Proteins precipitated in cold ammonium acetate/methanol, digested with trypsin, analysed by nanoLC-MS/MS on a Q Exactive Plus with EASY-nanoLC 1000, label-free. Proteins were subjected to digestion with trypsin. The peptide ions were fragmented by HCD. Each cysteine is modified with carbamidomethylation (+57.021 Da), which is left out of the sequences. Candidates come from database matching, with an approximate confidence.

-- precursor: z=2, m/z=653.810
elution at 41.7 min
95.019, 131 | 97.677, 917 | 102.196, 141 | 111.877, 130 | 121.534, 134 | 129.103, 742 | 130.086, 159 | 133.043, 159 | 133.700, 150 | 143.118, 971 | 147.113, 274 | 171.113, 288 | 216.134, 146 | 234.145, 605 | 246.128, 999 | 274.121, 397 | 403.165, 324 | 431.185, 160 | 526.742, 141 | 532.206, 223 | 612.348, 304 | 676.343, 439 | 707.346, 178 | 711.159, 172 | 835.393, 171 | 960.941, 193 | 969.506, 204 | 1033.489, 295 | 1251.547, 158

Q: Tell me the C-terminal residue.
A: That is lysine (K).

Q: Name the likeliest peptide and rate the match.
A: CLEEVPM[Oxidation]REK 0.99

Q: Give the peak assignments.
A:
mz,ion
147.113,y1
676.343,y5
1033.489,y8
274.121,b2
403.165,b3
532.206,b4
129.103,y1-H2O
130.086,y1-NH3
612.348,y5-CH4SO
133.043,a1
246.128,a2

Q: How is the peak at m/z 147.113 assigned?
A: The signal at m/z 147.113 is annotated y1: the last residue (K), charge 1+.

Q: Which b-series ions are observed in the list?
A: b2, b3 and b4.